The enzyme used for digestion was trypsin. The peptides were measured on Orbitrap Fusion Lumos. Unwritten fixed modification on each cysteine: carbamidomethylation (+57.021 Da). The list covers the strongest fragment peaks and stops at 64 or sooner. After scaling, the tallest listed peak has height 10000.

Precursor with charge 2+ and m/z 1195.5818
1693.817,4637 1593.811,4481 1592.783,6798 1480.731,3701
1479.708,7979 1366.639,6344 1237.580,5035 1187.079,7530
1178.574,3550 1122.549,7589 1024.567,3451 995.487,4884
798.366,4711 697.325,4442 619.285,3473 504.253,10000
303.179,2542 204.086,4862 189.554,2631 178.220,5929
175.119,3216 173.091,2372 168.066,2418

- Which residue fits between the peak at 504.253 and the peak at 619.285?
  The distance between the peaks is 115.032, which fits the residue mass of aspartate (D), 115.027.

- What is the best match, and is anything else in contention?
  TATQTGHTLLEDYQIVDNSQR (confidence 0.99)

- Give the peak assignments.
  173.09 b2+ | 175.12 y1+ | 303.18 y2+ | 504.25 y4+ | 619.29 y5+ | 697.33 b7+ | 798.37 b8+ | 1122.55 y9+ | 1187.08 prec-NH3++ | 1237.58 y10+ | 1366.64 y11+ | 1479.71 y12+ | 1592.78 y13+ | 1693.82 y14+

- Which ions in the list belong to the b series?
  b2, b7 and b8.